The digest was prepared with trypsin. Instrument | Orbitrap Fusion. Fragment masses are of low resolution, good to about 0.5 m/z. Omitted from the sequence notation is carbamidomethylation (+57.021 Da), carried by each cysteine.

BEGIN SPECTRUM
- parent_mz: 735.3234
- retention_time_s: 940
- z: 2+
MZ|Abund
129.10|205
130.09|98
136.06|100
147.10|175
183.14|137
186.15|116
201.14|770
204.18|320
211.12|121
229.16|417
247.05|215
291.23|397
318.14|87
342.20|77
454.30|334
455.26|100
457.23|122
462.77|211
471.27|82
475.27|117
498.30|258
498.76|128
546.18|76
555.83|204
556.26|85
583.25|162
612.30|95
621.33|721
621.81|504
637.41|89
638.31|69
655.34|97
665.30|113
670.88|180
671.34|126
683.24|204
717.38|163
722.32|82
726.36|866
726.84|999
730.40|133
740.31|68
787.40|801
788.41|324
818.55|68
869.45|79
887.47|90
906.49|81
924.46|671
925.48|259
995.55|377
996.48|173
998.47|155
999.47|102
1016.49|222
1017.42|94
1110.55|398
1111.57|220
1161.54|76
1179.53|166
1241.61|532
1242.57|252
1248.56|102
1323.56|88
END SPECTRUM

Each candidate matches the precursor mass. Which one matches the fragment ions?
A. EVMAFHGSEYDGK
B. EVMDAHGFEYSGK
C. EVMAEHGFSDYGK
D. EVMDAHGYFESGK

Choice B (EVMDAHGFEYSGK). Totals of matched b and y ions: 9 for A, 26 for B, 10 for C and 22 for D.

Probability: 99%
Annotated peaks: y1-H2O at 129.10, imm Y at 136.06, y1 at 147.10, y2-H2O at 186.15, a2 at 201.14, y2 at 204.18, b2-H2O at 211.12, b2 at 229.16, y3 at 291.23, b3-H2O at 342.20, y4 at 454.30, y4 iso1 at 455.26, b4-H2O at 457.23, y8++ at 462.77, b4 at 475.27, y9++ at 498.30, b5 at 546.18, y10++ at 555.83, y5 at 583.25, y11++ at 621.33, a6 at 655.34, b6-H2O at 665.30, y12++ at 670.88, b6 at 683.24, b7-H2O at 722.32, prec-H2O++ at 726.36, y6 at 730.40, b7 at 740.31, y7 at 787.40, y7 iso1 at 788.41, b8-H2O at 869.45, b8 at 887.47, y8-H2O at 906.49, y8 at 924.46, y8 iso1 at 925.48, y9 at 995.55, y9 iso1 at 996.48, b9-H2O at 998.47, b9-H2O iso1 at 999.47, b9 at 1016.49, b9 iso1 at 1017.42, y10 at 1110.55, y10 iso1 at 1111.57, b10-H2O at 1161.54, b10 at 1179.53, y11 at 1241.61, y11 iso1 at 1242.57, b11-H2O at 1248.56, b12 at 1323.56